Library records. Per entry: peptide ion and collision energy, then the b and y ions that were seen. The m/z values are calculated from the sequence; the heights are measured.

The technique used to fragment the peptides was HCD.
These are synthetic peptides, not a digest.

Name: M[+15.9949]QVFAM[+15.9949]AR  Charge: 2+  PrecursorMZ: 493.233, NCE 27
175.119=0.063 (y(1)+)
246.156=0.073 (y(2)+)
276.101=0.511 (b(2)+)
306.152=0.049 (y(5)++)
375.170=0.416 (b(3)+)
393.191=0.110 (y(3)+)
464.229=0.307 (y(4)+)
522.238=0.030 (b(4)+)
593.275=0.018 (b(5)+)
611.297=1.000 (y(5)+)
710.365=0.724 (y(6)+)
838.424=0.100 (y(7)+)

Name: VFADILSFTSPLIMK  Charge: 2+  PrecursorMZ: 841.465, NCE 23
147.113=0.056 (y(1)+)
247.144=0.240 (b(2)+)
278.153=0.225 (y(2)+)
318.181=0.093 (b(3)+)
391.237=0.076 (y(3)+)
433.208=0.291 (b(4)+)
546.292=0.426 (b(5)+)
568.823=0.013 (y(10)++)
601.374=0.213 (y(5)+)
659.376=0.340 (b(6)+)
688.406=0.251 (y(6)+)
718.397=0.029 (y(13)++)
746.408=0.101 (b(7)+)
789.454=0.416 (y(7)+)
791.931=0.020 (y(14)++)
893.477=0.069 (b(8)+)
936.522=0.395 (y(8)+)
994.524=0.037 (b(9)+)
1023.554=1.000 (y(9)+)
1081.556=0.034 (b(10)+)
1136.638=0.725 (y(10)+)
1249.722=0.109 (y(11)+)
1291.693=0.021 (b(12)+)
1364.749=0.125 (y(12)+)
1404.777=0.025 (b(13)+)
1435.786=0.152 (y(13)+)
1535.818=0.016 (b(14)+)

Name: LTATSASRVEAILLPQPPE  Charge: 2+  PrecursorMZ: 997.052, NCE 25
245.113=0.081 (y(2)+)
342.166=1.000 (y(3)+)
544.291=0.016 (b(11)++)
567.277=0.203 (y(5)+)
600.833=0.030 (b(12)++)
657.375=0.028 (b(13)++)
680.361=0.084 (y(6)+)
713.917=0.009 (b(14)++)
793.445=0.019 (y(7)+)
826.473=0.007 (b(16)++)
874.999=0.013 (b(17)++)
1016.537=0.017 (b(10)+)
1087.574=0.024 (b(11)+)
1200.658=0.085 (b(12)+)
1313.742=0.114 (b(13)+)
1426.826=0.436 (b(14)+)
1523.879=0.007 (b(15)+)
1651.938=0.300 (b(16)+)

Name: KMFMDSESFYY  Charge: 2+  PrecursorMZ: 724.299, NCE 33
182.081=1.000 (y(1)+)
345.145=0.661 (y(2)+)
407.211=0.104 (b(3)+)
538.252=0.092 (b(4)+)
653.279=0.160 (b(5)+)
740.311=0.097 (b(6)+)
869.353=0.241 (b(7)+)
956.385=0.472 (b(8)+)
1103.454=0.682 (b(9)+)
1266.517=0.093 (b(10)+)

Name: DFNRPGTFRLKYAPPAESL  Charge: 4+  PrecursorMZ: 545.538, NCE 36
132.102=1.000 (y(1)+)
219.134=0.857 (y(2)+)
263.103=0.065 (b(2)+)
267.127=0.016 (b(4)++)
348.177=0.007 (y(3)+)
402.212=0.011 (b(10)+++)
419.214=0.010 (y(4)+)
499.265=0.014 (b(12)+++)
517.284=0.045 (y(14)+++)
522.944=0.059 (b(13)+++)
533.247=0.050 (b(4)+)
549.635=0.049 (y(15)+++)
555.295=0.250 (b(14)+++)
587.646=0.154 (b(15)+++)
602.815=0.013 (b(10)++)
611.325=0.344 (b(16)+++)
613.319=0.050 (y(6)+)
639.683=0.043 (y(17)+++)
654.339=0.317 (b(17)+++)
666.862=0.043 (b(11)++)
683.350=0.137 (b(18)+++)
684.356=0.058 (y(7)+)
696.388=0.018 (y(12)++)
748.394=0.037 (b(12)++)
775.422=0.020 (y(14)++)
783.912=0.186 (b(13)++)
823.949=0.012 (y(15)++)
832.439=0.079 (b(14)++)
916.484=0.081 (b(16)++)
981.005=0.032 (b(17)++)

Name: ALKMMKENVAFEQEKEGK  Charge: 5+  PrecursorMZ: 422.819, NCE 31
147.113=0.951 (y(1)+)
185.128=0.318 (b(2)+)
204.134=0.501 (y(2)+)
313.223=0.077 (b(3)+)
332.166=0.053 (y(8)+++)
333.177=0.257 (y(3)+)
359.690=0.120 (y(6)++)
416.725=0.086 (b(7)++)
424.211=0.260 (y(7)++)
444.264=0.256 (b(4)+)
461.272=0.356 (y(4)+)
473.746=0.471 (b(8)++)
497.746=1.000 (y(8)++)
523.280=0.162 (b(9)++)
533.264=0.272 (y(9)++)
575.304=0.298 (b(5)+)
590.314=0.359 (y(5)+)
599.955=0.038 (y(15)+++)
703.399=0.033 (b(6)+)
718.373=0.402 (y(6)+)
832.442=0.039 (b(7)+)
847.416=0.326 (y(7)+)
994.484=0.030 (y(8)+)

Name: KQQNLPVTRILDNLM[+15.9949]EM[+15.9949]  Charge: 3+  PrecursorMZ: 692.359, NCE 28
166.053=1.000 (y(1)+)
295.096=0.156 (y(2)+)
442.131=0.069 (y(3)+)
533.312=0.049 (b(9)++)
612.346=0.034 (b(5)+)
646.396=0.127 (b(11)++)
683.839=0.158 (y(11)++)
703.909=0.061 (b(12)++)
760.931=0.157 (b(13)++)
808.468=0.042 (b(7)+)
817.473=0.256 (b(14)++)
890.991=0.399 (b(15)++)
955.512=0.308 (b(16)++)

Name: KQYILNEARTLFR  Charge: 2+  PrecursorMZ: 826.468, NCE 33
175.119=1.000 (y(1)+)
257.161=0.140 (b(2)+)
322.187=0.094 (y(2)+)
420.224=0.102 (b(3)+)
435.271=0.084 (y(3)+)
533.308=0.127 (b(4)+)
536.319=0.090 (y(4)+)
560.317=0.074 (y(9)++)
698.391=0.272 (y(11)++)
762.420=0.218 (y(12)++)
763.457=0.106 (y(6)+)
1006.543=0.077 (y(8)+)

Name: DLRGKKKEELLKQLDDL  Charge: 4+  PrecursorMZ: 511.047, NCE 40
132.102=1.000 (y(1)+)
229.118=0.173 (b(2)+)
247.129=0.234 (y(2)+)
349.719=0.086 (b(6)++)
385.219=0.139 (b(3)+)
399.903=0.065 (b(10)+++)
413.767=0.170 (b(7)++)
437.598=0.037 (b(11)+++)
442.241=0.037 (b(4)+)
478.288=0.089 (b(8)++)
480.296=0.055 (b(12)+++)
522.982=0.228 (b(13)+++)
542.809=0.186 (b(9)++)
560.677=0.097 (b(14)+++)
599.019=0.040 (b(15)+++)
637.362=0.067 (b(16)+++)
655.893=0.507 (b(11)++)
698.431=0.162 (b(6)+)
719.941=0.189 (b(12)++)
731.393=0.034 (y(6)+)
783.970=0.086 (b(13)++)
826.526=0.066 (b(7)+)
955.568=0.032 (b(8)+)

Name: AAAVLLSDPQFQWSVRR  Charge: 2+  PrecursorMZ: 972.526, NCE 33
143.081=0.016 (b(2)+)
175.119=0.055 (y(1)+)
214.119=0.077 (b(3)+)
313.187=0.071 (b(4)+)
426.271=0.037 (b(5)+)
539.355=0.010 (b(6)+)
553.796=0.006 (y(8)++)
602.323=1.000 (y(9)++)
659.836=0.006 (y(10)++)
703.352=0.008 (y(11)++)
741.414=0.007 (b(8)+)
759.894=0.006 (y(12)++)
865.970=0.009 (y(14)++)
1203.638=0.073 (y(9)+)
1405.697=0.009 (y(11)+)
1518.781=0.007 (y(12)+)

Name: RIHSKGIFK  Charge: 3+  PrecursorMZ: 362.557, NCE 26
147.113=1.000 (y(1)+)
204.129=0.615 (b(3)++)
270.192=0.401 (b(2)+)
294.181=0.555 (y(2)+)
311.693=0.573 (b(5)++)
340.204=0.712 (b(6)++)
340.211=0.712 (y(6)++)
396.746=0.433 (b(7)++)
407.251=0.918 (b(3)+)
464.287=0.908 (y(4)+)
470.280=0.690 (b(8)++)
494.283=0.651 (b(4)+)
679.400=0.656 (b(6)+)
679.414=0.656 (y(6)+)

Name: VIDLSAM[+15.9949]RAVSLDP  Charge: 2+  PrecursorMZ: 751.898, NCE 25
116.071=1.000 (y(1)+)
213.160=0.211 (b(2)+)
231.098=0.887 (y(2)+)
328.187=0.412 (b(3)+)
431.214=0.195 (y(4)+)
441.271=0.122 (b(4)+)
487.260=0.186 (b(9)++)
536.795=0.142 (b(10)++)
580.311=0.107 (b(11)++)
694.366=0.623 (b(13)++)
973.514=0.153 (b(9)+)
1062.525=0.126 (y(10)+)
1072.582=0.875 (b(10)+)
1159.614=0.172 (b(11)+)
1175.609=0.214 (y(11)+)
1272.698=0.564 (b(12)+)
1290.636=0.224 (y(12)+)
1387.725=0.421 (b(13)+)

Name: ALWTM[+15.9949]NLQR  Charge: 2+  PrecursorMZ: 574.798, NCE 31
175.119=0.209 (y(1)+)
185.128=0.191 (b(2)+)
303.178=0.218 (y(2)+)
371.208=0.080 (b(3)+)
389.697=0.065 (y(6)++)
416.262=0.112 (y(3)+)
472.255=0.037 (b(4)+)
482.737=0.458 (y(7)++)
530.305=0.345 (y(4)+)
619.291=0.020 (b(5)+)
677.340=0.495 (y(5)+)
778.388=1.000 (y(6)+)
964.467=0.547 (y(7)+)

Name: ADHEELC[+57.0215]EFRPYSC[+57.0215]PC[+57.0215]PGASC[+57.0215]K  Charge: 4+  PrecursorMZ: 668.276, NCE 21
310.147=0.235 (y(6)++)
324.130=0.007 (b(3)+)
394.175=0.021 (y(3)+)
428.169=0.015 (b(7)++)
438.689=0.257 (y(8)++)
465.213=0.021 (y(4)+)
492.690=0.011 (b(8)++)
516.558=0.007 (b(12)+++)
518.704=0.013 (y(9)++)
522.234=0.051 (y(5)+)
545.568=0.029 (b(13)+++)
562.911=0.035 (y(14)+++)
598.912=0.014 (b(14)+++)
619.287=1.000 (y(6)+)
631.263=0.013 (b(15)+++)
644.275=0.041 (b(10)++)
684.606=0.022 (b(16)+++)
735.964=0.009 (b(18)+++)
774.333=0.058 (b(12)++)
779.317=0.031 (y(7)+)
817.849=0.164 (b(13)++)
843.863=0.017 (y(14)++)
876.370=0.127 (y(8)+)
897.864=0.870 (b(14)++)
908.384=0.008 (y(15)++)
984.373=0.011 (b(8)+)
988.400=0.010 (y(16)++)
1026.406=0.095 (b(16)++)
1131.441=0.008 (b(9)+)
1287.542=0.013 (b(10)+)